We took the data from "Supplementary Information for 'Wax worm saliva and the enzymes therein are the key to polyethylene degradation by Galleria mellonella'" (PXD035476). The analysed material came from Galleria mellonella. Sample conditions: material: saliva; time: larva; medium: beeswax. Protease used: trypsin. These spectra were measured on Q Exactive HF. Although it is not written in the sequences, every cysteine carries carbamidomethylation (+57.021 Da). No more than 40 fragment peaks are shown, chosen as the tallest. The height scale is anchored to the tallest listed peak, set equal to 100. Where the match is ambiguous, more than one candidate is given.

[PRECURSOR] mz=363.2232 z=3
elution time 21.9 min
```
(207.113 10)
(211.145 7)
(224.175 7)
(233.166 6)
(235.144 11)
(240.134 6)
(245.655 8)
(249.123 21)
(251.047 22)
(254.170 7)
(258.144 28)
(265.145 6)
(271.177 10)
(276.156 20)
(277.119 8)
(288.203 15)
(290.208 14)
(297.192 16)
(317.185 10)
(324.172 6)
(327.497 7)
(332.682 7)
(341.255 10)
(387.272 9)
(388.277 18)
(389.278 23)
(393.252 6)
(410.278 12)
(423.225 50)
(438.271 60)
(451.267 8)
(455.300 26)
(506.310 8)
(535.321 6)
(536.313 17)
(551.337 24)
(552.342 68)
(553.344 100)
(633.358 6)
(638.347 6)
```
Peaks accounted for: 276.156 = y2, 423.225 = y3, 536.313 = y4, 633.358 = y5, 317.185 = y5 2+, 341.255 = b3, 455.300 = b4, 552.342 = b5, 258.144 = y2-H2O, 224.175 = b2-H2O, 438.271 = b4-NH3, 535.321 = b5-NH3, 211.145 = internal-PL, 249.123 = internal-FE-CO, 277.119 = internal-FE
Match: KIVNPLFEK, high
Modifications: none
Molecular formula: C52H86N12O13
Precursor mass error: +3.7 ppm
Source protein: 60S ribosomal protein L7a (Rpl7A, A0A3G1T1E6)
Precursor neutral mass: 1086.648 Da
Order not shown by the fragments: K1-V3, E8-K9